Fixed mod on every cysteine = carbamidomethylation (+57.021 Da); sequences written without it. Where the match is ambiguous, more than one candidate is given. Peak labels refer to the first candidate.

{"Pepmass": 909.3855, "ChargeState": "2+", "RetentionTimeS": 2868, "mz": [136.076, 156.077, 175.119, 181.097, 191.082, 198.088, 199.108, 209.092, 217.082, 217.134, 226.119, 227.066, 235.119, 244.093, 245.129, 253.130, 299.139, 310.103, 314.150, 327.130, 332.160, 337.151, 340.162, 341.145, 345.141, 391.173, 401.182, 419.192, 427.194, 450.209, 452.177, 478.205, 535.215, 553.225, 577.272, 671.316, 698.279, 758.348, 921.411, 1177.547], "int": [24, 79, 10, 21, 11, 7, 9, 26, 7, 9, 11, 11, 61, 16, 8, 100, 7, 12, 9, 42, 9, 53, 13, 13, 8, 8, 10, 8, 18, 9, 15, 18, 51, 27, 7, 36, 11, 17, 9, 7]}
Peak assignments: 156.077 (y1); 253.130 (y2); 340.162 (y3); 427.194 (y4); 671.316 (y6); 758.348 (y7); 921.411 (y8); 235.119 (y2-H2O); 209.092 (b2-H2O); 337.151 (b3-H2O); 452.177 (b4-H2O); 553.225 (b5-H2O); 199.108 (a2); 217.082 (internal DT); 217.134 (internal PF-CO); 226.119 (internal PQ); 244.093 (internal QD); 245.129 (internal PF); 314.150 (internal SPF-H2O); 327.130 (internal QDT-H2O); 332.160 (internal SPF); 341.145 (internal PQD); 345.141 (internal QDT); 419.192 (internal SPFS); 136.076 (Y immonium)
What it could be:
#1 EPQDTYYYSPFSSPH (confident, 99%)
Mods: none
Formula: C84H108N18O28
Calculated mass: 1816.7580 Da
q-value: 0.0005
Source protein: Clusterin (CLU, Q29482)
Stretches of unproven order: E1-Y7, P10-F11

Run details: Sample species: Equus caballus. Proteins were proteolysed with trypsin. MS used: Q Exactive.